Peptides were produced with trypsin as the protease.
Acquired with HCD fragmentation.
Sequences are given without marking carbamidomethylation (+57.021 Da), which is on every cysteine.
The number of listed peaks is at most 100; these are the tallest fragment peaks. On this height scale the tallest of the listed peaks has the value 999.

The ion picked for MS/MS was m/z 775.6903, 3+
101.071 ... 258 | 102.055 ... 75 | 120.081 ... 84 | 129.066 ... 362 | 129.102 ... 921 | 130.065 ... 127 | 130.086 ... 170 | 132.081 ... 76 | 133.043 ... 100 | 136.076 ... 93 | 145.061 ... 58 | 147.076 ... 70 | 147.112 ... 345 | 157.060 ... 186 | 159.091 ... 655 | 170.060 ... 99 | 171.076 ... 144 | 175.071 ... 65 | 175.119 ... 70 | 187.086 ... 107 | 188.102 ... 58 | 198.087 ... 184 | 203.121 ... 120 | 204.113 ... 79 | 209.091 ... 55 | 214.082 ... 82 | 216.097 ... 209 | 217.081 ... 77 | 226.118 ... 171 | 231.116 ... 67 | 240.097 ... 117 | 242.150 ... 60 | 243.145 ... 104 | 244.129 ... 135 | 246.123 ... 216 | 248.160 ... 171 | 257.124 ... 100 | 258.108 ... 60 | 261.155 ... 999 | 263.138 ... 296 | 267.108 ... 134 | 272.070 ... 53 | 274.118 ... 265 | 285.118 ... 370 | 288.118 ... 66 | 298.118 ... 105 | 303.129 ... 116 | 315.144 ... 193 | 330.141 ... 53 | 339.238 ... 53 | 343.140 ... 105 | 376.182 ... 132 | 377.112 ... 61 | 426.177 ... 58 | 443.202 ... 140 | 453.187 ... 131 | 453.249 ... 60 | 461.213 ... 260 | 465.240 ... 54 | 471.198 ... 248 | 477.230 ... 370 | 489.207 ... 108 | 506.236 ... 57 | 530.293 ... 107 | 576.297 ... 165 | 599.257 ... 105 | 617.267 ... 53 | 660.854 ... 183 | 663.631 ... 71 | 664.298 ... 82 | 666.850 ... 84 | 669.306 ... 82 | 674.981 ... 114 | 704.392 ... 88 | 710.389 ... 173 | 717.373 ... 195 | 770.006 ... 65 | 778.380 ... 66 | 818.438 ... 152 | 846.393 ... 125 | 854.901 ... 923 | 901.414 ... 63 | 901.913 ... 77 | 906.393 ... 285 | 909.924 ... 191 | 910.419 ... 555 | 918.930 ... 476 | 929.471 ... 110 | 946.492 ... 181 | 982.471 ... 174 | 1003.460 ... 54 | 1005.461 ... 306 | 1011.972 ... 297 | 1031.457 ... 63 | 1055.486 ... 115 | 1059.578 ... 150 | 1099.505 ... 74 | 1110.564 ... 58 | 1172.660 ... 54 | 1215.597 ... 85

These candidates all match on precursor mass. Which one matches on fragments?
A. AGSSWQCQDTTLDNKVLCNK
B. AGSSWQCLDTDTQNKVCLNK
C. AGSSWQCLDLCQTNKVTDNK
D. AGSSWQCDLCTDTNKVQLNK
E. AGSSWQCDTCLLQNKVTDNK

E (AGSSWQCDTCLLQNKVTDNK).

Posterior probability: 99%
Peak assignments:
| m/z | ion |
|---|---|
| 147.112 | y1 |
| 261.155 | y2 |
| 376.182 | y3 |
| 477.230 | y4 |
| 576.297 | y5 |
| 704.392 | y6 |
| 818.438 | y7 |
| 946.492 | y8 |
| 1059.578 | y9 |
| 530.293 | y9^2 |
| 1172.660 | y10 |
| 666.850 | y11^2 |
| 717.373 | y12^2 |
| 854.901 | y14^2 |
| 918.930 | y15^2 |
| 1011.972 | y16^2 |
| 1055.486 | y17^2 |
| 129.066 | b2 |
| 216.097 | b3 |
| 303.129 | b4 |
| 489.207 | b5 |
| 617.267 | b6 |
| 129.102 | y1-H2O |
| 130.086 | y1-NH3 |
| 243.145 | y2-H2O |
| 244.129 | y2-NH3 |
| 929.471 | y8-NH3 |
| 465.240 | y8-NH3^2 |
| 846.393 | y14-NH3^2 |
| 909.924 | y15-H2O^2 |
| 910.419 | y15-NH3^2 |
| 1003.460 | y16-NH3^2 |
| 198.087 | b3-H2O |
| 285.118 | b4-H2O |
| 471.198 | b5-H2O |
| 599.257 | b6-H2O |
| 101.071 | a2 |
| 188.102 | a3 |
| 461.213 | a5 |
| 145.061 | int. GS |
| 147.076 | int. SS-CO |
| 157.060 | int. SS-H2O |
| 175.071 | int. SS |
| 217.081 | int. DT |
| 242.150 | int. LQ |
| 246.123 | int. SW-CO |
| 274.118 | int. SW |
| 315.144 | int. WQ |
| 377.112 | int. CDT |
| 133.043 | imm(C(cam)) |
| 159.091 | imm(W) |